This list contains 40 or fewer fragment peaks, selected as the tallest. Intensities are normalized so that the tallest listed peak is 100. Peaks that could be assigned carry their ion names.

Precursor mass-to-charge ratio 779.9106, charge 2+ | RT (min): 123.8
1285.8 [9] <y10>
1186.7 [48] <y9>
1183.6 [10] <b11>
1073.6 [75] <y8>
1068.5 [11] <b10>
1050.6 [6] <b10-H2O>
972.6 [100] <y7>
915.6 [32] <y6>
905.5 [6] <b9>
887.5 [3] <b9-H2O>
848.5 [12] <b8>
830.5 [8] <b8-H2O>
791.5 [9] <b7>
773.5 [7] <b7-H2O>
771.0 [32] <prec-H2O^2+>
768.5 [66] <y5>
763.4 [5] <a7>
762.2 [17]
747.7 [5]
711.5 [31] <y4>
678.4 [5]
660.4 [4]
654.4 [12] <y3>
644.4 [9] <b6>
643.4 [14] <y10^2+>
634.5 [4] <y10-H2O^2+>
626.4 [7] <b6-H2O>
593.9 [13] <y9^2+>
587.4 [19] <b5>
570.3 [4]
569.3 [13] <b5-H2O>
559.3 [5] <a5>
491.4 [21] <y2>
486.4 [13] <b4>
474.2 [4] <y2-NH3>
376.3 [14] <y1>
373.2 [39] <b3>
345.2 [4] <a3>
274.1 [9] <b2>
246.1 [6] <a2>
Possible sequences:
1. C(cam)LVLTGFGGYDK(tmt), 99%
Modified residues: carbamidomethylation on C1 and a TMT 6/10/11-plex tag on K12
Calculated mass: 1557.8064 Da
Precursor mass error: +0.2 ppm
Protein: Synaptic vesicle membrane protein VAT-1 homolog (VAT1, Q99536)
Position in protein: 50-61
Neutral mass: 1557.807 Da

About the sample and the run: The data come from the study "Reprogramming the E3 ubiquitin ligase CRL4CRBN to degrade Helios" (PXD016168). The biological source of the sample is Homo sapiens. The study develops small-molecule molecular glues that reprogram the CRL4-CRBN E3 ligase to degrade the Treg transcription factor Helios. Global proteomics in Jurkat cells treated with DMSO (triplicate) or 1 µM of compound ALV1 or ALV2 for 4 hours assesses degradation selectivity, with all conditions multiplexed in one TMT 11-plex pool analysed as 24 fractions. Enzyme: trypsin. Instrument: Orbitrap Fusion Lumos, CID. The fragment scans are low resolution (about ±0.5 m/z).